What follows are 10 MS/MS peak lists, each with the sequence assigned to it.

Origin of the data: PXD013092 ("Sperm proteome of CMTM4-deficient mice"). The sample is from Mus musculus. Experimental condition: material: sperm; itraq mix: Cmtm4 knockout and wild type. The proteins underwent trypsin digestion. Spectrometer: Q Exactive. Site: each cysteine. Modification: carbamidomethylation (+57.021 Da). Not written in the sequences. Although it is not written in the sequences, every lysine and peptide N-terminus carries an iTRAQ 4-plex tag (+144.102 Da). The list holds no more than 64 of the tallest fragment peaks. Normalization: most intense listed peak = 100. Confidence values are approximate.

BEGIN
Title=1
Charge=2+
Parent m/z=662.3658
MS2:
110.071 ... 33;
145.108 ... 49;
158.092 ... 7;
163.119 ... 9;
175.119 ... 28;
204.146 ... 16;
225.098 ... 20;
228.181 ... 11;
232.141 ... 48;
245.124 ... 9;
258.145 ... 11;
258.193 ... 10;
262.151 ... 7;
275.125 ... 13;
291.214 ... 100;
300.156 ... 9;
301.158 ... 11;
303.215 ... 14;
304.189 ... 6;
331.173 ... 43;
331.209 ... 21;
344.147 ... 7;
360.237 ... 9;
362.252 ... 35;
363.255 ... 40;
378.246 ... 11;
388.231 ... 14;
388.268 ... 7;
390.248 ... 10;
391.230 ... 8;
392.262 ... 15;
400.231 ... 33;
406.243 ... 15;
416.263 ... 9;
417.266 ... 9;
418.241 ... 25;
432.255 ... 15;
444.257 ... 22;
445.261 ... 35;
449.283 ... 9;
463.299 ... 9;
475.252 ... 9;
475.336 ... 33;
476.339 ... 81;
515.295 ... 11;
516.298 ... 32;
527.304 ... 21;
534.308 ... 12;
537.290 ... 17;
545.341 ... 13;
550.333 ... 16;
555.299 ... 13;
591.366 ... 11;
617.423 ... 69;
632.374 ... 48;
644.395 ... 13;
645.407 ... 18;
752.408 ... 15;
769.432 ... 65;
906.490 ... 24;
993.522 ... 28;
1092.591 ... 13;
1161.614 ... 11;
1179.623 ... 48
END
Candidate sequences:
1) SVSHHSLGLSR 0.99
Explained peaks:
immonium H: 110.071
tag ion: 145.108
y1-NH3: 158.092
y1: 175.119
a1: 204.146
b1: 232.141
y2-NH3: 245.124
internal SLG: 258.145
y2: 262.151
a2: 303.215
b2: 331.209
a3: 390.248
b3-H2O: 400.231
b3: 418.241
y4: 432.255
b8 2+: 475.252
a4: 527.304
b4-H2O: 537.290
y5: 545.341
b4: 555.299
y6: 632.374
y7-NH3: 752.408
y7: 769.432
y8: 906.490
y9: 993.522
y10: 1092.591

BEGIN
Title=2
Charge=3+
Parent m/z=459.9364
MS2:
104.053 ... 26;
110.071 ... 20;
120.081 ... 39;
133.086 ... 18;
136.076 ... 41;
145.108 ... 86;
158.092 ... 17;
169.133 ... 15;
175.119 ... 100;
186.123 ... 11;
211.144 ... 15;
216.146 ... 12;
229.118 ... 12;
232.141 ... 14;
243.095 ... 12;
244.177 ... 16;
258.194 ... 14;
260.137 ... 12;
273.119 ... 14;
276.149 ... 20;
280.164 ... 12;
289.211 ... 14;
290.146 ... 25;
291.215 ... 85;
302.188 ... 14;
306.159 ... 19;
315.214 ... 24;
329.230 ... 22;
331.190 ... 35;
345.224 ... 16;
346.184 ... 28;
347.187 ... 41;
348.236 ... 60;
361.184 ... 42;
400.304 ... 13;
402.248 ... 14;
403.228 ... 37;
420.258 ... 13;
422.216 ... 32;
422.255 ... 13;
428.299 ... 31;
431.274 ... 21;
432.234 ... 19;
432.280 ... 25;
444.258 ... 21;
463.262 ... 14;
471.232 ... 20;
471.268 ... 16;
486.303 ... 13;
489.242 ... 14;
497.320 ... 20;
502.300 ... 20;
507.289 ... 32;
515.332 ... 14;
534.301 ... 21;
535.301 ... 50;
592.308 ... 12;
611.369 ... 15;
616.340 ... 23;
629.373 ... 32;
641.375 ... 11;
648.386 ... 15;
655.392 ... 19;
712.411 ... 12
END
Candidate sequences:
1) YNILPVADGK 0.99
Explained peaks:
immonium Y: 136.076
tag ion: 145.108
y1: 291.215
y2: 348.236
b2: 422.216
y7 2+: 422.255
y3: 463.262
y4: 534.301
b3: 535.301
y5-NH3: 616.340
b4: 648.386
y6-H2O: 712.411

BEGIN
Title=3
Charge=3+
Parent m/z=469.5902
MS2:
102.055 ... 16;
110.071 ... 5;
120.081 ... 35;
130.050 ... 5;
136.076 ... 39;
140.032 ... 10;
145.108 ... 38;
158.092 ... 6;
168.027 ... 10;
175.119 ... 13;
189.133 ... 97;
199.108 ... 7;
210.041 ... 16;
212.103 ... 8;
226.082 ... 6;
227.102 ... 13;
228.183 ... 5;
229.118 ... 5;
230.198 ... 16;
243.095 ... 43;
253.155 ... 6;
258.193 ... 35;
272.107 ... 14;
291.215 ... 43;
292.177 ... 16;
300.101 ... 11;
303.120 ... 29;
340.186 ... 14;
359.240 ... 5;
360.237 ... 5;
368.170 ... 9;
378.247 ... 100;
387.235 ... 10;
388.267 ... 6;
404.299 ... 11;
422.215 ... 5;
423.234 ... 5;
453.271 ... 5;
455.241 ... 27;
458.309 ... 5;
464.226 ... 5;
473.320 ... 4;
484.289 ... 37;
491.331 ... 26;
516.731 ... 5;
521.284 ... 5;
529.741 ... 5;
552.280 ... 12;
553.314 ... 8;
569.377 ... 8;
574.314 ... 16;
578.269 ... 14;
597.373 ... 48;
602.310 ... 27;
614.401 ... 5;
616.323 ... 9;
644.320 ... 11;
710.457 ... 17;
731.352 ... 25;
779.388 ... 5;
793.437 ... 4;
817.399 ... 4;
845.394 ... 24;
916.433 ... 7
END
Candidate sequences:
1) FYFENALSK 0.99
Explained peaks:
immonium E: 102.055
immonium F: 120.081
immonium Y: 136.076
tag ion: 145.108
y1: 291.215
b1: 292.177
y2-H2O: 360.237
y2: 378.247
b2: 455.241
y3-H2O: 473.320
y3: 491.331
a3: 574.314
b3: 602.310
b4: 731.352
a5: 817.399
b5: 845.394
b6: 916.433

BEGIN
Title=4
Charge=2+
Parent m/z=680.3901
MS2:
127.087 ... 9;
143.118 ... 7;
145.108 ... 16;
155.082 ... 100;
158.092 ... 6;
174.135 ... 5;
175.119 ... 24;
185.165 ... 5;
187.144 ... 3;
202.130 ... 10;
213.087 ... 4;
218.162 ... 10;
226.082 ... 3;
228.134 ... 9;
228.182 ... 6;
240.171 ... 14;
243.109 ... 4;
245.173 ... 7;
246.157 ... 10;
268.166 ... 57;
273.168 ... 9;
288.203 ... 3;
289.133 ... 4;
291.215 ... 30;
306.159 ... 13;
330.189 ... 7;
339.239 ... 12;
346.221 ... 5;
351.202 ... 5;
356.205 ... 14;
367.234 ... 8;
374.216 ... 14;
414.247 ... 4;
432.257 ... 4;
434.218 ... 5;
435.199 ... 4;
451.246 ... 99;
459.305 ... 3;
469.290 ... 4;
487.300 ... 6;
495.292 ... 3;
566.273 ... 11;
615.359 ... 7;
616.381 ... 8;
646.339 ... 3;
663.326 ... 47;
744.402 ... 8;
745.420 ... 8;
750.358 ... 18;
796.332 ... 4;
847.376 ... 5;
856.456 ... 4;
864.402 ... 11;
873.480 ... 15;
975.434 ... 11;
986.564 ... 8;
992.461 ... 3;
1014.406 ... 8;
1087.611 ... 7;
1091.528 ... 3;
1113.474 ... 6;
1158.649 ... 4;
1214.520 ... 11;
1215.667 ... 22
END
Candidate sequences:
1) GATIQELNTIR 0.99
Explained peaks:
tag ion: 145.108
y1-NH3: 158.092
a1: 174.135
y1: 175.119
b1: 202.130
a2: 245.173
b2: 273.168
y2: 288.203
a3: 346.221
b3-H2O: 356.205
b3: 374.216
a4: 459.305
b4-H2O: 469.290
b4: 487.300
b5: 615.359
y5: 616.381
b6: 744.402
y6: 745.420
y7-NH3: 856.456
y7: 873.480
y8: 986.564
y9: 1087.611
y10: 1158.649

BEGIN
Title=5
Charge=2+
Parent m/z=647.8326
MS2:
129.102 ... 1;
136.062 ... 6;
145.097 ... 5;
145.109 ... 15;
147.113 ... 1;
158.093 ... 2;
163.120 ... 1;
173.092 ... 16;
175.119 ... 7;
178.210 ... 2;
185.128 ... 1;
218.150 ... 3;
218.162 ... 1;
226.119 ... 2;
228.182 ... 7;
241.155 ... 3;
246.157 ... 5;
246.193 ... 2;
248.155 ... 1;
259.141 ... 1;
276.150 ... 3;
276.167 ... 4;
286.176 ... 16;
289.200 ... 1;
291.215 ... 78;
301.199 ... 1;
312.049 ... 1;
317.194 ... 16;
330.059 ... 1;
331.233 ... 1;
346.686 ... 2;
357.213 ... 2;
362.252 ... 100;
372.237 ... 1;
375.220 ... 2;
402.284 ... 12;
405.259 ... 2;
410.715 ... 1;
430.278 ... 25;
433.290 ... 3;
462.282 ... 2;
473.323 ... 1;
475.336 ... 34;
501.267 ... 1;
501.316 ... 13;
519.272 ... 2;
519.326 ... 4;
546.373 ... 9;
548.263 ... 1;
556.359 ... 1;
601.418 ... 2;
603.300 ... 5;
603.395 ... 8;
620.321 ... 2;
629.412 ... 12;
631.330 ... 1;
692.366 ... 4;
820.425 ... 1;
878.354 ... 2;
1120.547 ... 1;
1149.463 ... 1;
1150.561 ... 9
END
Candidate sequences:
1) KCDQWNR 0.90
Explained peaks:
tag ion: 145.109
y1-NH3: 158.093
y1: 175.119
b4 2+: 410.715
y4: 603.300
b3: 692.366
b4: 820.425
y6: 878.354
b6: 1120.547

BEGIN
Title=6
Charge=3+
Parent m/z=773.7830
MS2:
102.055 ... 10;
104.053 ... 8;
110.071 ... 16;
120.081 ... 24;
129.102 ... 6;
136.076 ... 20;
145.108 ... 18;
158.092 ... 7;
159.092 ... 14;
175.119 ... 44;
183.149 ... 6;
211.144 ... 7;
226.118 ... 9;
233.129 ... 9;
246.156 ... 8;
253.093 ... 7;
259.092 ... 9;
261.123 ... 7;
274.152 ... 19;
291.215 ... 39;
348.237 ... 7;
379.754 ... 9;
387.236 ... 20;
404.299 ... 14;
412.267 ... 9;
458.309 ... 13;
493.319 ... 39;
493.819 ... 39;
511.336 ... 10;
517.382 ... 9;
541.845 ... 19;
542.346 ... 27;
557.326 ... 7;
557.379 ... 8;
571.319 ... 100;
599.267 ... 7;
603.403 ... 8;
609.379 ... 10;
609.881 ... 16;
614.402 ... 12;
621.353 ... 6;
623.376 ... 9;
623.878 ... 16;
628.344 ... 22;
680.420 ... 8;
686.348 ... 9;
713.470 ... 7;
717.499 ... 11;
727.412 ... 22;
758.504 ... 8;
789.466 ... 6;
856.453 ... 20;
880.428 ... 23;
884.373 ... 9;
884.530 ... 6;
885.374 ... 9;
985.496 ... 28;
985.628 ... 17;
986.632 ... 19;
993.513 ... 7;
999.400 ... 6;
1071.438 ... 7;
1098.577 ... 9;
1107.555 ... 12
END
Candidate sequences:
1) ITVVGVGNVGM(ox)ACAISILLK 0.90
Explained peaks:
immonium M: 104.053
tag ion: 145.108
y1: 291.215
y2: 404.299
b3: 458.309
y3: 517.382
b4: 557.379
b5: 614.402
y17 3+: 621.353
b6: 713.470
y5: 717.499
b8: 884.530

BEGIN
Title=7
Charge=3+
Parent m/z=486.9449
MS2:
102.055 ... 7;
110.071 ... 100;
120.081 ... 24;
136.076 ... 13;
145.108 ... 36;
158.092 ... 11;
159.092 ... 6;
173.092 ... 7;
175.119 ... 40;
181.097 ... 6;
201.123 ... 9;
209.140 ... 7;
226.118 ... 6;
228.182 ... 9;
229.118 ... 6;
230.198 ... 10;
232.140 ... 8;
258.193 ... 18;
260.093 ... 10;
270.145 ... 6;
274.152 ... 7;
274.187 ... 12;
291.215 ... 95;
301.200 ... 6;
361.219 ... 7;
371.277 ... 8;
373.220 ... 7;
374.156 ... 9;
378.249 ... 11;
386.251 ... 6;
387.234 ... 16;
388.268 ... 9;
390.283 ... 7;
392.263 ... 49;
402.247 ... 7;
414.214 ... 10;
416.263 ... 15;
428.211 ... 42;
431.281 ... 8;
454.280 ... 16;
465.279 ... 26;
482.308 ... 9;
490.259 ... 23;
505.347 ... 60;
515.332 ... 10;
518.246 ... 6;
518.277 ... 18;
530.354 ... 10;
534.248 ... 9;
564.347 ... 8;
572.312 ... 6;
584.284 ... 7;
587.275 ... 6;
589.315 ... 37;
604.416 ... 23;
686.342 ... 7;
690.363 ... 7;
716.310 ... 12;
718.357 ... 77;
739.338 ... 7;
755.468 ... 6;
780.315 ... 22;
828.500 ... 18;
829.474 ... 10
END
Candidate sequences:
1) IEMAEHVLTK 0.99
Explained peaks:
immonium E: 102.055
immonium H: 110.071
tag ion: 145.108
a1: 230.198
b1: 258.193
y1-NH3: 274.187
y1: 291.215
b2: 387.234
y2: 392.263
b6 2+: 428.211
y3: 505.347
b3: 518.277
b4: 589.315
y4: 604.416
a5: 690.363
b5: 718.357

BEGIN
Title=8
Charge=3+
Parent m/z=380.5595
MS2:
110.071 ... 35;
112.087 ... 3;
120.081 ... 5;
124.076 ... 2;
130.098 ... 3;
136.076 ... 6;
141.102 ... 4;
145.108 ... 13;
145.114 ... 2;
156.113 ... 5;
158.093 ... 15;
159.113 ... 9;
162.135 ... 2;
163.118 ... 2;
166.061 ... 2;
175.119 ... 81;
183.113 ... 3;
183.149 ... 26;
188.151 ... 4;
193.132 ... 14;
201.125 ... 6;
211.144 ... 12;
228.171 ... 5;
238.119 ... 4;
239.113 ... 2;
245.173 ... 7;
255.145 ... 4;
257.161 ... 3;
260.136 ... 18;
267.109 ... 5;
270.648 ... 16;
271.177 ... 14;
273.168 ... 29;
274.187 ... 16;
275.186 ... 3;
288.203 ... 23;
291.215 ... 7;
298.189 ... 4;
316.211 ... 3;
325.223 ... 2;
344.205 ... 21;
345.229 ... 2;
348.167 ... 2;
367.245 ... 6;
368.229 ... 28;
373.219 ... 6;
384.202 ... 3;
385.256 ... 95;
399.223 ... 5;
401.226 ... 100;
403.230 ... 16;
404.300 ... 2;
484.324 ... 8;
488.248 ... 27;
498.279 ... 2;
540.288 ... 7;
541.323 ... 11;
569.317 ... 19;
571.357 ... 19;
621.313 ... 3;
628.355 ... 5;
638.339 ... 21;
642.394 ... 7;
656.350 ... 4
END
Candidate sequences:
1) QAGPASVPLR 0.99
Explained peaks:
immonium R-NH3: 112.087
tag ion: 145.108
y1-NH3: 158.093
y1: 175.119
internal PL-CO: 183.149
y3 2+: 193.132
internal PL: 211.144
a1: 245.173
y2-NH3: 271.177
b1: 273.168
y2: 288.203
a2: 316.211
b2: 344.205
y3-H2O: 367.245
y3-NH3: 368.229
b3-NH3: 384.202
y3: 385.256
b3: 401.226
y4: 484.324
b4: 498.279
a5: 541.323
b5: 569.317
y5: 571.357
a6: 628.355
b6-H2O: 638.339
y6: 642.394
b6: 656.350

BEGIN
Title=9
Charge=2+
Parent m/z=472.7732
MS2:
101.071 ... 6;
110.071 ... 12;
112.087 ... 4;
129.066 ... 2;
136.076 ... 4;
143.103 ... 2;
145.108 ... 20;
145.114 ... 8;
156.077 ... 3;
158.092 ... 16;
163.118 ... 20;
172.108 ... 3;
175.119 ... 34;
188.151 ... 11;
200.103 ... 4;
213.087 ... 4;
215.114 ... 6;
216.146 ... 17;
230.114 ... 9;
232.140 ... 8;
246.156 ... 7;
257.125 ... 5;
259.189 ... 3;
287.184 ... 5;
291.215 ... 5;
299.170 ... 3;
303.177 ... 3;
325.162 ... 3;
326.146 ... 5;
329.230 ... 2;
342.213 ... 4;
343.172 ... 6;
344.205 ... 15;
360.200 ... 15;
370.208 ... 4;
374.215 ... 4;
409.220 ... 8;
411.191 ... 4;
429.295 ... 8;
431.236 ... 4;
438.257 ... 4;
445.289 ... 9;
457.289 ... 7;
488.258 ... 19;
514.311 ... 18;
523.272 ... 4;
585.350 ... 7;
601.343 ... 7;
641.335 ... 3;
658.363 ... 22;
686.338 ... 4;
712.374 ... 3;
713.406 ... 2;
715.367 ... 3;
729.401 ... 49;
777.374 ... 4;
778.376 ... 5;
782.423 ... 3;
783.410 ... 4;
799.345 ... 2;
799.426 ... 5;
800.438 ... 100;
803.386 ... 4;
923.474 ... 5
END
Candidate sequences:
1) AAGLGAQGR 0.99
Explained peaks:
immonium Q: 101.071
immonium R-NH3: 112.087
internal AG: 129.066
tag ion: 145.108
y1-NH3: 158.092
internal AQ-CO: 172.108
y1: 175.119
a1: 188.151
internal AQ: 200.103
y2-NH3: 215.114
b1: 216.146
y2: 232.140
internal GAQ: 257.125
a2: 259.189
b2: 287.184
internal AGLG: 299.170
y3-NH3: 343.172
b3: 344.205
y3: 360.200
internal LGAQ: 370.208
a4: 429.295
y4: 431.236
b4: 457.289
y5: 488.258
b5: 514.311
b6: 585.350
y6: 601.343
y7-NH3: 641.335
y7: 658.363
y8-NH3: 712.374
b7: 713.406
y8: 729.401

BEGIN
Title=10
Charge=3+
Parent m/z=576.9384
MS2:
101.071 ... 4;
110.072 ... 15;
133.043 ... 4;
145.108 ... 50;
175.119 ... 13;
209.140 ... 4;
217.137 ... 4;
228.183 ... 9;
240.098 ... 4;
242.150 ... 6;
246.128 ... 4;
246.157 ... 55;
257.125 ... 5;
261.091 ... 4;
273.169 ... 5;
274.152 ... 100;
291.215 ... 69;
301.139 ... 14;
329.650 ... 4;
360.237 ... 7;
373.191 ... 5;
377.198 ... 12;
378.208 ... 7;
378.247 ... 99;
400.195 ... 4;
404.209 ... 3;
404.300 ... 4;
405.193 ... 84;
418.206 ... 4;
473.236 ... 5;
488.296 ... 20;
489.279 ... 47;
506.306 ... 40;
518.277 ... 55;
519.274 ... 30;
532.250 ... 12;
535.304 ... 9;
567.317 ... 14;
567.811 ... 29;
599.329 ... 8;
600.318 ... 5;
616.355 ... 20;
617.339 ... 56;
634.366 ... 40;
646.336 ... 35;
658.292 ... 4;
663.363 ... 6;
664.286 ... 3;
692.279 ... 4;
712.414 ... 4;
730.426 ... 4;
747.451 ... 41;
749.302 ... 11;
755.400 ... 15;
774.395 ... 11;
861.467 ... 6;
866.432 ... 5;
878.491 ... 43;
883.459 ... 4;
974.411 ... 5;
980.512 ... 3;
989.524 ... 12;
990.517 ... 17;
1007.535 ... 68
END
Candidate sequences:
1) DGTNCGPQHVCIAR 0.90
Explained peaks:
immonium Q: 101.071
immonium H: 110.072
immonium C(cam): 133.043
tag ion: 145.108
y1: 175.119
y2: 246.157
y6 2+: 378.208
b3-H2O: 400.195
b3: 418.206
y4: 519.274
b4: 532.250
a5: 664.286
b5: 692.279
b6: 749.302
y6: 755.400
y7-NH3: 866.432
y7: 883.459
b8: 974.411
y8: 980.512